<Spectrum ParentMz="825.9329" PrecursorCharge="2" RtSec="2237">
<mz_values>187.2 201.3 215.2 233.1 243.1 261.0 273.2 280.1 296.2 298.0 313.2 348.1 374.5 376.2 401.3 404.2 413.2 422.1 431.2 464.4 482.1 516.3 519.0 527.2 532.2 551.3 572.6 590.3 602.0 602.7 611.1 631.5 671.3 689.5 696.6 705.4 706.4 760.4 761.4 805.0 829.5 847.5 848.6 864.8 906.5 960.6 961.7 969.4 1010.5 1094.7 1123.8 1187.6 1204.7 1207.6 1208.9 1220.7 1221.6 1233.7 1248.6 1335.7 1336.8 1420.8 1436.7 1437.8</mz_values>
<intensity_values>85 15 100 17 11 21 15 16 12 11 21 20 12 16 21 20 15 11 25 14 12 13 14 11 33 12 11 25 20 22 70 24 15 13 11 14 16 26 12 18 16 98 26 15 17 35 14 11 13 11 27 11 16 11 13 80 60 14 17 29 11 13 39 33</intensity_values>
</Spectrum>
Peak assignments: 187.2 a2 | 215.2 b2 | 348.1 y3 | 401.3 y4-H2O | 413.2 b4-H2O | 431.2 b4 | 532.2 y5 | 611.1 y11^2 | 631.5 y6 | 760.4 y7 | 761.4 y7 M+1 | 829.5 y8-H2O | 847.5 y8 | 848.6 y8 M+1 | 960.6 y9 | 961.7 y9 M+1 | 1204.7 a11 | 1220.7 y11 | 1221.6 y11 M+1 | 1335.7 y12 | 1336.8 y12 M+1 | 1436.7 y13 | 1437.8 y13 M+1
Possible peptides:
#1 TLTDPYISEVLANSK [confident]
Mods: none; Molecular formula: C73H119N17O26; Precursor error: +0.0 ppm; Matched intensity: 59%; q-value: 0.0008

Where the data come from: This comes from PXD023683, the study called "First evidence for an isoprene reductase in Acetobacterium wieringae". Conditions of this sample: organism: enrichment culture (Acetobacterium wieringae and Comamonas sp.); material: cells; medium: H2/bicarbonate minimal medium; treatment: no isoprene; time: 10 days. The enzyme used for digestion was trypsin. Run on Orbitrap Fusion Lumos, fragmented with HCD. Low-resolution MS/MS; allow 0.5 m/z on fragment masses.